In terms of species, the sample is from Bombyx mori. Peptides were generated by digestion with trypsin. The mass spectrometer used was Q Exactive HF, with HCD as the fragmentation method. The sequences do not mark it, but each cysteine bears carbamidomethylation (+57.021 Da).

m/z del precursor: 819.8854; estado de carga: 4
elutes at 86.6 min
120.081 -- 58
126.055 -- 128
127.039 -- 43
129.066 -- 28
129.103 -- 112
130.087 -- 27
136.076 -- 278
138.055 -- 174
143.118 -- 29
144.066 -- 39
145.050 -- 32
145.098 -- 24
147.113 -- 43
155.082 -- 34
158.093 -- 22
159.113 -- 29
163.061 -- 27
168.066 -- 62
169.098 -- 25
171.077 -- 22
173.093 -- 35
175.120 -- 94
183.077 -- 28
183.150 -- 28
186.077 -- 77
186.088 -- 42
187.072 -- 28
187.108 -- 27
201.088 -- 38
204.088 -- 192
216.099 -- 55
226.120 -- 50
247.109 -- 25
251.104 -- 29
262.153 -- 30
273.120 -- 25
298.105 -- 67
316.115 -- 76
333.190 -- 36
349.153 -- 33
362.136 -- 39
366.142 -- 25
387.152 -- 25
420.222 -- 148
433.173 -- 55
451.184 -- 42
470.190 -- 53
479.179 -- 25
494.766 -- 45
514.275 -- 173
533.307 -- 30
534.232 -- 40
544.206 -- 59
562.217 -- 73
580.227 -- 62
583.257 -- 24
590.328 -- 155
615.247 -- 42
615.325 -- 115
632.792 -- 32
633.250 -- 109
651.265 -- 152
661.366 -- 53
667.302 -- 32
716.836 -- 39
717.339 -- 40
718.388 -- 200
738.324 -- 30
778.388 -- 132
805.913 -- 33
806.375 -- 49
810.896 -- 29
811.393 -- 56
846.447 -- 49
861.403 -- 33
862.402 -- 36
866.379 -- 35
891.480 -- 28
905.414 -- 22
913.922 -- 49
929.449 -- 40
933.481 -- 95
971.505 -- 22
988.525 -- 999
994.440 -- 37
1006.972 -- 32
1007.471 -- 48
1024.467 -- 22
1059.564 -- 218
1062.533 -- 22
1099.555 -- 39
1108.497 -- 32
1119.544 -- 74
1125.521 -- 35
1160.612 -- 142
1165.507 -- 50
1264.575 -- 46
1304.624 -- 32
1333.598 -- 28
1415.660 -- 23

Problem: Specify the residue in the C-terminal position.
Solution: Arginine, R.

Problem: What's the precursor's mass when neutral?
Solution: The calculation (m/z − 1.00728) × 4 returns 3275.512 Da.

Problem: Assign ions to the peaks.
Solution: 120.08 = imm. F | 136.08 = imm. Y | 158.09 = y1-NH3 | 175.12 = y1 | 186.09 = internal GAG | 262.15 = y2 | 273.12 = internal SQG | 333.19 = y3 | 349.15 = b3 | 420.22 = y4 | 533.31 = y5 | 534.23 = b5 | 590.33 = y6 | 661.37 = y7 | 718.39 = y8 | 738.32 = b7 | 806.38 = y17^2 | 846.45 = y9 | 861.40 = y18-H2O^2 | 866.38 = b8 | 905.41 = y19-NH3^2 | 913.92 = y19^2 | 933.48 = y10 | 994.44 = b9 | 1006.97 = y21^2 | 1007.47 = y21^2 M+1 | 1119.54 = y12 | 1165.51 = b12 | 1264.58 = b13 | 1304.62 = y14 | 1333.60 = b14-H2O

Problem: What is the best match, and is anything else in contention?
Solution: YGQGQGFQQGGGVSVSQGSYGQGESQGAGISASR
Reliability: near certain
Also possible: none found

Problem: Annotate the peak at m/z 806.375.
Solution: The ion observed at m/z 806.375 is y17^2. It represents the last 17 residues (GSYGQGESQGAGISASR), charge 2+.

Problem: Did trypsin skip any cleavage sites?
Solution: No missed cleavages.

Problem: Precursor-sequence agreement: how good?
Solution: +9.1 ppm, based on a calculated m/z of 819.8780.

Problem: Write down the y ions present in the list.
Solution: y1, y2, y3, y4, y5, y6, y7, y8, y9, y10, y12, y14, y17, y19 and y21.